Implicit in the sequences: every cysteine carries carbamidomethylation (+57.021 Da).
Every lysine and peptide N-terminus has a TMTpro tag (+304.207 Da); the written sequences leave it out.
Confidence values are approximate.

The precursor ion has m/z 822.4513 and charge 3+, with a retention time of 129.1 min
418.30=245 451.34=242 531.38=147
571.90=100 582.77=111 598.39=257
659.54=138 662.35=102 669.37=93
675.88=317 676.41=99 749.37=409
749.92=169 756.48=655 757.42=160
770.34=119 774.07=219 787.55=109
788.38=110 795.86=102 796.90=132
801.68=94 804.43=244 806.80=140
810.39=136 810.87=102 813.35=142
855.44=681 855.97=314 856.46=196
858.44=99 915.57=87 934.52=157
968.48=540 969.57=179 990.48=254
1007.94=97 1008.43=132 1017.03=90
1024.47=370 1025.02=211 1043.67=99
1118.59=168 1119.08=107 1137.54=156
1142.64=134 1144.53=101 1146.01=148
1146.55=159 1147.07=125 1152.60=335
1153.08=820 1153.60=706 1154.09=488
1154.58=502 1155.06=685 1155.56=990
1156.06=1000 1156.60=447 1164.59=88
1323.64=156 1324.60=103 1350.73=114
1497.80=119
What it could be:
1. IIQQAGQVWFPDSAFK, carrying a sodium ion in place of a proton (+21.982 Da) at an undetermined site | 90%
Peaks accounted for: 418.30 b(1); 451.34 y(1); 531.38 b(2); 571.90 b(8)(2+); 598.39 y(2); 659.54 b(3); 662.35 y(8)(2+); 669.37 y(3); 756.48 y(4); 757.42 y(4)+i; 787.55 b(4); 804.43 y(11)(2+); 855.44 b(12)(2+); 858.44 b(5); 915.57 b(6); 934.52 b(14)(2+); 968.48 y(14)(2+); 990.48 y(6); 1007.94 b(15)(2+); 1024.47 y(15)(2+); 1043.67 b(7); 1137.54 y(7); 1142.64 b(8); 1323.64 y(8); 1324.60 y(8)+i

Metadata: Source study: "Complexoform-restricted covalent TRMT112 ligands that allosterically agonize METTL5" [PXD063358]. Taxon: Homo sapiens. Sample conditions: strain: Ramos; material: cells; extract: streptavidin enrichment of probe-labelled proteins (protein-directed ABPP); method: TMT multiplex, MS3, Orbitrap; multiplexed conditions: DMSO or competitors FWG-1A, FWG-1B, FWG-2A, FWG-2B (50 µM, 3 h) followed by alkyne probes FWG-3A, FWG-3B, FWG-4A, FWG-4B (10 µM, 1 h); fraction: 10. Protease used: trypsin. MS/MS fragmentation: CID. Low-resolution MS/MS; allow 0.5 m/z on fragment masses.